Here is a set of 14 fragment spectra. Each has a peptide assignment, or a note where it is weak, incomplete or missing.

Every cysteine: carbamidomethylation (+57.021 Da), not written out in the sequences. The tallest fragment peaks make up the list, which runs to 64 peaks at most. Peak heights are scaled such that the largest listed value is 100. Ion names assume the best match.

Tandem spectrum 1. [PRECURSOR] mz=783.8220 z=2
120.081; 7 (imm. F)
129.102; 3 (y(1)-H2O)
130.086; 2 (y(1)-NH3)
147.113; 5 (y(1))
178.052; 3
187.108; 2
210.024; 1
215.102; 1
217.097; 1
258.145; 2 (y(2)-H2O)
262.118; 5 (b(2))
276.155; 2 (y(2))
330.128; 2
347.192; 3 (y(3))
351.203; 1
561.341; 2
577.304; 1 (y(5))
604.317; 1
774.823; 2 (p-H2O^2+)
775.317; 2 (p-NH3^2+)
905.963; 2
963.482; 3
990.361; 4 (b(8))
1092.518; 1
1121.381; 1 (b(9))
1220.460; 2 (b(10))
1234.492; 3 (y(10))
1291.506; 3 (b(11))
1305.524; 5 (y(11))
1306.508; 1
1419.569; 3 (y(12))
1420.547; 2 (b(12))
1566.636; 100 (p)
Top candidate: FNADEFEDMVAEK with a sodium ion in place of a proton (+21.982 Da); the site is not settled, probability 90%
Precursor neutral mass: 1565.629 Da

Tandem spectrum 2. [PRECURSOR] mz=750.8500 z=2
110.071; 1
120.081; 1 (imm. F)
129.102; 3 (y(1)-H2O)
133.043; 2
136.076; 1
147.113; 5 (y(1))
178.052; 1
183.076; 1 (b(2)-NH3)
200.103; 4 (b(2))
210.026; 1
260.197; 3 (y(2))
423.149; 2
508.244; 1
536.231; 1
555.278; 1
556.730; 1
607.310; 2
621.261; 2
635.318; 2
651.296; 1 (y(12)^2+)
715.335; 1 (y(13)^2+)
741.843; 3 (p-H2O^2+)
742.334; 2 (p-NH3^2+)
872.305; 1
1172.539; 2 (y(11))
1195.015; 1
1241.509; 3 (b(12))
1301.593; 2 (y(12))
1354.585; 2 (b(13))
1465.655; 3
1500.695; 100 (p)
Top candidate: AQEGGGSEVFQELK with a sodium ion in place of a proton (+21.982 Da) (unlocalised), probability 40% / none of these, probability 60%
Precursor neutral mass: 1499.685 Da

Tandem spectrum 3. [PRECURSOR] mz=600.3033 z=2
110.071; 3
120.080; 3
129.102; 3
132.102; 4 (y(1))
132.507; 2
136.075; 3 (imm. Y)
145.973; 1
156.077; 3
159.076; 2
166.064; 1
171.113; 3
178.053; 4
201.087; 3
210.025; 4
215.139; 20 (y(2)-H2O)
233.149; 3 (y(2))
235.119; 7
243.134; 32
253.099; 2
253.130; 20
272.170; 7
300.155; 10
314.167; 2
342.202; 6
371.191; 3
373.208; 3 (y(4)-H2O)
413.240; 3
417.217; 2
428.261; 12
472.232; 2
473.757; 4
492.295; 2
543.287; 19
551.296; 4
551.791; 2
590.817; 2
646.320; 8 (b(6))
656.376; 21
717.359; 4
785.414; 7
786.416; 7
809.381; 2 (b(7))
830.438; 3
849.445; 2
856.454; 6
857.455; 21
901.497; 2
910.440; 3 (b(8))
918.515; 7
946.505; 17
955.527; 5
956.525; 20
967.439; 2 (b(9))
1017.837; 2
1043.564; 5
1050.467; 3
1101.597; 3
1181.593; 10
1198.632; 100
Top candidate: KGTDIMYTGTL, probability 80% / none of these, probability 20%
Precursor neutral mass: 1198.592 Da

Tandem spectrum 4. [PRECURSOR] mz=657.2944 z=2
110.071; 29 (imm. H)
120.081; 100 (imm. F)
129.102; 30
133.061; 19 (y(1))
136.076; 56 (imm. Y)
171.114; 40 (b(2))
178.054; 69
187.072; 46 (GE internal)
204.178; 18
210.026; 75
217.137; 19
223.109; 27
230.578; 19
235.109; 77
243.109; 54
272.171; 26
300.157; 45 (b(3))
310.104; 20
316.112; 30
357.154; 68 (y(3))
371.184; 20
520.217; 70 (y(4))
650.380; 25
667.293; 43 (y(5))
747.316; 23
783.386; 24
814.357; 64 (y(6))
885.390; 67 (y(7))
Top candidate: LGEEAFFYHSN, probability 99%
Matched intensity: 54%; Precursor neutral mass: 1312.574 Da

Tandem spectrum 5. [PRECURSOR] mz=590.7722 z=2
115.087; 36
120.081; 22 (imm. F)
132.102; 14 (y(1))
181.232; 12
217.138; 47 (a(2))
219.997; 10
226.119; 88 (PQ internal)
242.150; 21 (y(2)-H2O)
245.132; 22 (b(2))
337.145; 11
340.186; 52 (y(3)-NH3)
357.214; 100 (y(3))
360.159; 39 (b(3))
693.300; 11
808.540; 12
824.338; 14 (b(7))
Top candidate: MLDMGFEPQI, probability 80% / none of these, probability 20%
Precursor neutral mass: 1179.530 Da

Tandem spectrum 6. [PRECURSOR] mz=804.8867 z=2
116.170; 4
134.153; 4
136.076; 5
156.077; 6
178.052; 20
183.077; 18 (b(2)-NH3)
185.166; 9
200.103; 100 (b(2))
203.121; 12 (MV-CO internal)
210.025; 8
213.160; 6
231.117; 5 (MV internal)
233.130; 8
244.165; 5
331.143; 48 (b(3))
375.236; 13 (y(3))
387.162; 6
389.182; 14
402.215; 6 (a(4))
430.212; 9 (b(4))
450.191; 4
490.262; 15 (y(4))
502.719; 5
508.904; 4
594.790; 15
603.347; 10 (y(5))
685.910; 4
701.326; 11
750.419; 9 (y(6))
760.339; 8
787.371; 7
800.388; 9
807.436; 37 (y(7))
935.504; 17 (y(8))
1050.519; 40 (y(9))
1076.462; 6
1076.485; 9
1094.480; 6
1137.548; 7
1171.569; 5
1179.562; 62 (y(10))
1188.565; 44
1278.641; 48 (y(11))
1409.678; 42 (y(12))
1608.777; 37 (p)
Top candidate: AQMVEDQGFLDSLR, probability 99%
Matched intensity: 69%; Precursor neutral mass: 1607.759 Da

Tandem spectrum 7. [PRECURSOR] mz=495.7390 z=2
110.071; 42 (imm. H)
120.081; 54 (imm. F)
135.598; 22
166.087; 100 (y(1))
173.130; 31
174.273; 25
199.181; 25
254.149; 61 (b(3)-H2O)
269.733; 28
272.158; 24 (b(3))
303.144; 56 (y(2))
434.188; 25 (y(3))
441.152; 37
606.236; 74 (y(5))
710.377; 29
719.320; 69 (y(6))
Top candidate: ASLLGDMHF, probability 99%
Matched intensity: 72%; Precursor neutral mass: 989.463 Da

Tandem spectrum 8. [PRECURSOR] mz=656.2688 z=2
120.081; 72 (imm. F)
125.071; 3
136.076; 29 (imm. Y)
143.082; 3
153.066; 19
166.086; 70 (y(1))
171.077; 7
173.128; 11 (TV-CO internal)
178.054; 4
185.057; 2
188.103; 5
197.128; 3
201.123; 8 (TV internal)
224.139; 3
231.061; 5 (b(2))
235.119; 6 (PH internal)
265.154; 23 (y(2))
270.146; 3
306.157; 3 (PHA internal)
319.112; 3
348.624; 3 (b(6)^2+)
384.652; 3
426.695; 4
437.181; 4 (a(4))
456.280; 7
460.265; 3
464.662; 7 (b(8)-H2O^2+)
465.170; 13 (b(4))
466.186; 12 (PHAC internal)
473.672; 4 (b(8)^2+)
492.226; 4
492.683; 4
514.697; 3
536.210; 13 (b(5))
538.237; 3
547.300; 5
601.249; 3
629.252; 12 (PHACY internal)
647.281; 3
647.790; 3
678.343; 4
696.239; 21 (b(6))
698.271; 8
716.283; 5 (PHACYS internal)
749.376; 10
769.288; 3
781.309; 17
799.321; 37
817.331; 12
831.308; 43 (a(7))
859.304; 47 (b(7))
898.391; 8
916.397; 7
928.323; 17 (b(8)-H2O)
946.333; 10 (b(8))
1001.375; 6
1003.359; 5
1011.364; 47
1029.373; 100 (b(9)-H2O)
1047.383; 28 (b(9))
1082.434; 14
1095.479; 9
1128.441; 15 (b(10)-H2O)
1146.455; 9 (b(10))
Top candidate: DDPHACYSTVF, probability 99%
Matched intensity: 67%; Precursor neutral mass: 1310.523 Da

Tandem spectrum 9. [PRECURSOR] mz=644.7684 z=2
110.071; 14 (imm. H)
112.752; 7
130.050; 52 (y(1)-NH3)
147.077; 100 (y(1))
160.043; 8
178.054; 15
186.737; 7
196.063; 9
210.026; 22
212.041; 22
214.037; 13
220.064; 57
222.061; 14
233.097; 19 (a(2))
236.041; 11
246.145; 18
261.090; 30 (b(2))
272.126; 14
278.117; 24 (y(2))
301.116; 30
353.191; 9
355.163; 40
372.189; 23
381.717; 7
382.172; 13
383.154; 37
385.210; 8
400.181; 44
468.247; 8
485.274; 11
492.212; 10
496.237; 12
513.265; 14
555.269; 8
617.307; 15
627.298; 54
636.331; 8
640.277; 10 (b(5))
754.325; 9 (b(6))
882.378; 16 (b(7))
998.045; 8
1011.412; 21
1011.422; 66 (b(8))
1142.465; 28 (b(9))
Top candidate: MEELHNQEMQ, probability 99%
Matched intensity: 38%; Precursor neutral mass: 1287.522 Da

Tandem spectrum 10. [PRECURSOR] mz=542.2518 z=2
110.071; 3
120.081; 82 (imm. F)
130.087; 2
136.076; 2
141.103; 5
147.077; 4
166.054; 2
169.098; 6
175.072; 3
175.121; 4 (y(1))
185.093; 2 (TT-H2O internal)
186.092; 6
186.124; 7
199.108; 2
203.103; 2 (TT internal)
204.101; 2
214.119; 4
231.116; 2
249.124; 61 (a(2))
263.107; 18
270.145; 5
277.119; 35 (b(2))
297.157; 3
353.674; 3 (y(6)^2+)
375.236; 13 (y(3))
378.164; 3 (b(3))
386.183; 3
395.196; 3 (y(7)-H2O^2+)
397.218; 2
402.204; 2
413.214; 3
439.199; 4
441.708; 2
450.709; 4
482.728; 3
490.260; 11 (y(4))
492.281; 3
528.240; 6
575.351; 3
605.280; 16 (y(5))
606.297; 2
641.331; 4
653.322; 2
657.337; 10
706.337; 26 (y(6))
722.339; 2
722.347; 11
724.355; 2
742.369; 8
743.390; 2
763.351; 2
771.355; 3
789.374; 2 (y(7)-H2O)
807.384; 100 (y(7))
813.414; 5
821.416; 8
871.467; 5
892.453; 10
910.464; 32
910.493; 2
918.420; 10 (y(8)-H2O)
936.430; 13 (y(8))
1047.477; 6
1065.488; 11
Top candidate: FETTDDSLR, probability 99%
Matched intensity: 62%; Precursor neutral mass: 1082.489 Da

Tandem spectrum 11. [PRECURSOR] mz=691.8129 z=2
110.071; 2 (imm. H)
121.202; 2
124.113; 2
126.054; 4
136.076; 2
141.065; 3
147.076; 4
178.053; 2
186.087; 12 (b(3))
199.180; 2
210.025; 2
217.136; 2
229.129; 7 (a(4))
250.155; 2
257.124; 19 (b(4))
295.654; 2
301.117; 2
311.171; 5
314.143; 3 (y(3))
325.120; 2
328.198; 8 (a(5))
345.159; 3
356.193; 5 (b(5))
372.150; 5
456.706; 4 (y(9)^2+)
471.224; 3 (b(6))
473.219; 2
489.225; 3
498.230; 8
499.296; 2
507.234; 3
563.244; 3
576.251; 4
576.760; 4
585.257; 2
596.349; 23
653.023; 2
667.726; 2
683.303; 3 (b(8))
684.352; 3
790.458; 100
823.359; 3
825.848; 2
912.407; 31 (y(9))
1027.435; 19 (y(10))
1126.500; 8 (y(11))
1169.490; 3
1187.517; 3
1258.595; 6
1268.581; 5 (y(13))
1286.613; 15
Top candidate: GGAAVDPDSGLEHSA, probability 99%
Matched intensity: 35%; Precursor neutral mass: 1381.611 Da

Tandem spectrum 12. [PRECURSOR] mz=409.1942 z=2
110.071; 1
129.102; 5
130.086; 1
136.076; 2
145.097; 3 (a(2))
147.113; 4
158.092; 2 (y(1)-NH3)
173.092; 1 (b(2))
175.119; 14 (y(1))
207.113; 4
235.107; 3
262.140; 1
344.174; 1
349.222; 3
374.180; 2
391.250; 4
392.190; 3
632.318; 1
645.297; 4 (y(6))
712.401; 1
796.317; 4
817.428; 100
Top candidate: TANDSGPR, probability 40% / none of these, probability 60%
Precursor neutral mass: 816.374 Da

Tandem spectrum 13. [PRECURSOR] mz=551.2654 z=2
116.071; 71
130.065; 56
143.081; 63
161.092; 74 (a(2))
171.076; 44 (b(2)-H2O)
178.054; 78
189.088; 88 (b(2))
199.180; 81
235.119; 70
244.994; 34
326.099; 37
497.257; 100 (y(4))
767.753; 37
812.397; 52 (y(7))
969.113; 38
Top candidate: STTSDIPHML, probability 85% / none of these, probability 15%
Matched intensity: 39%; Precursor neutral mass: 1100.516 Da

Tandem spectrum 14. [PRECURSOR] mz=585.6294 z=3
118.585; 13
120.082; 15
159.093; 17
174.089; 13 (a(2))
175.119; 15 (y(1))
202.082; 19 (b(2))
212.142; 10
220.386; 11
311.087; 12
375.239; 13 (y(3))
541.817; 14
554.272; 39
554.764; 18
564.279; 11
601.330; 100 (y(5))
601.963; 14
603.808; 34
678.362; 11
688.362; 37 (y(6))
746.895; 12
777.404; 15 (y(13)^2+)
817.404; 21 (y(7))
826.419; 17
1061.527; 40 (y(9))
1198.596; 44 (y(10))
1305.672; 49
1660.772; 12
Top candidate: NSELLHMLESPESLR, probability 99%
Matched intensity: 51%; Precursor neutral mass: 1753.866 Da

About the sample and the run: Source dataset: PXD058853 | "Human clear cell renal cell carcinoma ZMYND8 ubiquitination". The sample material stems from Homo sapiens. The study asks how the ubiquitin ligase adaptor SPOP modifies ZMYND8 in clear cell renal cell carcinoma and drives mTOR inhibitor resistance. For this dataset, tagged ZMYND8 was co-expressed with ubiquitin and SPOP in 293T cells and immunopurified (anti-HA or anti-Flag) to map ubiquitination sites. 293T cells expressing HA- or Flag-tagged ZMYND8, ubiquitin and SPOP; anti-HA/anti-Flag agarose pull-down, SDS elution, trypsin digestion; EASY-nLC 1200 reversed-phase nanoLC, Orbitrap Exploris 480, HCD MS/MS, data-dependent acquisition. Digestion protease: trypsin. The software merged each recognised isotope cluster into one peak at charge 1.